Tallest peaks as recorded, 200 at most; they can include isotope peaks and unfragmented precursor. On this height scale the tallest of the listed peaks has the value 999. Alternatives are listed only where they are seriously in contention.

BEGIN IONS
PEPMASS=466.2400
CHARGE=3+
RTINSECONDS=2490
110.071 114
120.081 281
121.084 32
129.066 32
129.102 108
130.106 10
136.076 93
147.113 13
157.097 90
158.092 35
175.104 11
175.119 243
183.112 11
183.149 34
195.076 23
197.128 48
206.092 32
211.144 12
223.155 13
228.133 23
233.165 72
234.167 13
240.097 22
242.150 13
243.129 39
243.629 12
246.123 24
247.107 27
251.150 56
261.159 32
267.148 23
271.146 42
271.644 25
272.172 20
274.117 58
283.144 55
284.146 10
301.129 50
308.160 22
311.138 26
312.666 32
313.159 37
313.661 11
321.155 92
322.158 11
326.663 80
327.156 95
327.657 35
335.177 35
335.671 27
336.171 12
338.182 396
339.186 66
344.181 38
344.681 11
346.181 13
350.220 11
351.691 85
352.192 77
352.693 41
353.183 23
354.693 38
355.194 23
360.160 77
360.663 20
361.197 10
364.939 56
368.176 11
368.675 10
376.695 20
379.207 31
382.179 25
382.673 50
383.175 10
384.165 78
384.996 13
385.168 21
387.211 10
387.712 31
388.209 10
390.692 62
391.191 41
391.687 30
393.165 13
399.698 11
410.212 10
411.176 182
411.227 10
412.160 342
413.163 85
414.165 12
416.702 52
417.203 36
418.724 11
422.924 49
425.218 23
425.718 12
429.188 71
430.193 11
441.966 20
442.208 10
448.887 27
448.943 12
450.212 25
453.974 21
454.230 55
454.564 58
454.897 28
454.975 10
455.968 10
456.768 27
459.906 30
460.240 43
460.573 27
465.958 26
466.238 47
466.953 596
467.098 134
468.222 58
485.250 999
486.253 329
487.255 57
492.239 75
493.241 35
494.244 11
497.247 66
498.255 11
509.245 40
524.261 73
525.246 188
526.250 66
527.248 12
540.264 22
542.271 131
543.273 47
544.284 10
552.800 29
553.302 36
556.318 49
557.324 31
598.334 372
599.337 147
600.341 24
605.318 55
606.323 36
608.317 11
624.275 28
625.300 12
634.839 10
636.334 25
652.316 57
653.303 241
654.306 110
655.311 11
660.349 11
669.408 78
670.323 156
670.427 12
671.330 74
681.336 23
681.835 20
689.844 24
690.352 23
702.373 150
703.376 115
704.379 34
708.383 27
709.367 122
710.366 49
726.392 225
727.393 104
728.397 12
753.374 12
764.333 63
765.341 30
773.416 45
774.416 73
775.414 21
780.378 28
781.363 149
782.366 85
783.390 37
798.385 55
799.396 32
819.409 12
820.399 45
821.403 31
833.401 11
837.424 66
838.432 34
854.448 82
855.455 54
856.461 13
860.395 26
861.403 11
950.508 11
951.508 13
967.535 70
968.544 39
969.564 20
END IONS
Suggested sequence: QYHLQQLFYR isolated at M+1, probability 90%
Formula: C66H94N18O16 | Calculated mass: 1394.7095 Da | Intensity explained: 61% | Bonds covered: 8 of 9 | From protein: Zinc transporter ZIP6 (SLC39A6, Q13433) | Residues: 54-63 | Protein's organism: Homo sapiens
Marked peaks:
m/z 110.071: immonium H
m/z 120.081: immonium F
m/z 121.084: immonium F M+1
m/z 136.076: immonium Y
m/z 158.092: y1-NH3
m/z 175.119: y1
m/z 206.092: b3-H2O²⁺
m/z 223.155: internal HL-CO
m/z 233.165: internal LF-CO
m/z 234.167: internal LF-CO M+1
m/z 242.150: internal LQ
m/z 243.129: y3²⁺
m/z 243.629: y3²⁺ M+1
m/z 251.150: internal HL
m/z 261.159: internal LF
m/z 274.117: b2-H2O
m/z 283.144: internal FY-CO
m/z 284.146: internal FY-CO M+1
m/z 301.129: internal YH
m/z 311.138: internal FY
m/z 321.155: y2-NH3
m/z 322.158: y2-NH3 M+1
m/z 326.663: b5-H2O²⁺
m/z 327.156: b5-NH3²⁺
m/z 327.657: b5-NH3²⁺ M+1
m/z 335.671: b5²⁺
m/z 336.171: b5²⁺ M+1
m/z 338.182: y2
m/z 339.186: y2 M+1
m/z 379.207: internal HLQ
m/z 390.692: b6-H2O²⁺
m/z 391.191: b6-H2O²⁺ M+1
m/z 399.698: b6²⁺
m/z 411.176: b3-H2O
m/z 412.160: b3-NH3
m/z 413.163: b3-NH3 M+1
m/z 414.165: b3-NH3 M+2
m/z 429.188: b3
m/z 430.193: b3 M+1
m/z 459.906: parent-H2O³⁺
m/z 460.240: parent-H2O³⁺ M+1
m/z 460.573: parent-H2O³⁺ M+2
m/z 468.222: y3-NH3
m/z 485.250: y3
m/z 486.253: y3 M+1
m/z 487.255: y3 M+2
m/z 524.261: b4-H2O
m/z 525.246: b4-NH3
m/z 526.250: b4-NH3 M+1
m/z 542.271: b4
m/z 543.273: b4 M+1
m/z 544.284: y8-NH3²⁺
m/z 552.800: y8²⁺
m/z 553.302: y8²⁺ M+1
m/z 598.334: y4
m/z 599.337: y4 M+1
m/z 600.341: y4 M+2
m/z 652.316: b5-H2O
m/z 653.303: b5-NH3
m/z 654.306: b5-NH3 M+1
m/z 655.311: b5-NH3 M+2
m/z 709.367: y5-NH3
m/z 710.366: y5-NH3 M+1
m/z 726.392: y5
m/z 727.393: y5 M+1
m/z 728.397: y5 M+2
m/z 780.378: b6-H2O
m/z 781.363: b6-NH3
m/z 782.366: b6-NH3 M+1
m/z 798.385: b6
m/z 837.424: y6-NH3
m/z 838.432: y6-NH3 M+1
m/z 854.448: y6
m/z 855.455: y6 M+1
m/z 856.461: y6 M+2
m/z 950.508: y7-NH3
m/z 951.508: y7-NH3 M+1
m/z 967.535: y7
m/z 968.544: y7 M+1

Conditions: The sample was prepared from Homo sapiens. Digestion: trypsin. These are HCD spectra.